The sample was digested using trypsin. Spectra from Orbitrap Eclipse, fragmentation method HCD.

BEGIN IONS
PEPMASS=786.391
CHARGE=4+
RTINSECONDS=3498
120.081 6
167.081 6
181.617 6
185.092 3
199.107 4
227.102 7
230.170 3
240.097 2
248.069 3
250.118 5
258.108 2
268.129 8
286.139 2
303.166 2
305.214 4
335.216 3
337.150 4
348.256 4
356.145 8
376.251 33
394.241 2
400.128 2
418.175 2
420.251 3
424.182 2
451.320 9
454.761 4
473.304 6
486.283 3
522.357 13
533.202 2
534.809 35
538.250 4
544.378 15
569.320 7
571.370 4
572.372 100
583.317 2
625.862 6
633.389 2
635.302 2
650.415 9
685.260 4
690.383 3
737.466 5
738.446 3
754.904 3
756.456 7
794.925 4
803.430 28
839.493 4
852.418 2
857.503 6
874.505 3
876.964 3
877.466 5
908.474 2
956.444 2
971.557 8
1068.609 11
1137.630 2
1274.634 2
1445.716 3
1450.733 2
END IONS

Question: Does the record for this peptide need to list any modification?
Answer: Yes, this peptide carries a TMTpro tag on the N-terminus, carbamidomethylation on C7, phosphorylation on S16 and a TMTpro tag on K23.

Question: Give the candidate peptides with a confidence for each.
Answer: (+304.21)-APVPSTC(+57.02)SSTFPEELS(+79.97)PPSHQAK(+304.21)
Posterior probability: 99%
Other contenders: none

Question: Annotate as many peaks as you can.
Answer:
- 120.081: imm(F)
- 167.081: int. PS-H2O
- 185.092: int. PS
- 199.107: int. PE-CO
- 227.102: int. PE
- 248.069: int. C(+57.02)S
- 268.129: int. PST-H2O
- 286.139: int. PST
- 305.214: tag ion
- 348.256: a1
- 356.145: int. PEE
- 376.251: b1
- 394.241: y4++
- 451.320: y1
- 473.304: b2
- 486.283: y6++
- 522.357: y2
- 533.202: int. PSTC(+57.02)S
- 534.809: y7++
- 544.378: a3
- 569.320: y8-H3PO4++
- 572.372: b3
- 625.862: y9-H3PO4++
- 633.389: y3-NH3
- 650.415: y3
- 690.383: y10-H3PO4++
- 738.446: b5-H2O
- 754.904: y11-H3PO4++
- 756.456: b5
- 803.430: y12-H3PO4++
- 839.493: b6-H2O
- 852.418: y12++
- 857.503: b6
- 874.505: y5
- 876.964: y13-H3PO4++
- 877.466: y13-H3PO4++ isotope
- 971.557: y6
- 1068.609: y7
- 1137.630: y8-H3PO4
- 1274.634: b10-H2O

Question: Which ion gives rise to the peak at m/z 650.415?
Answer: The peak at m/z 650.415 is assigned to y3, which represents the last 3 residues (QAK), charge 1+.

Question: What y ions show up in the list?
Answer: y1, y2, y3, y4, y5, y6, y7 and y12.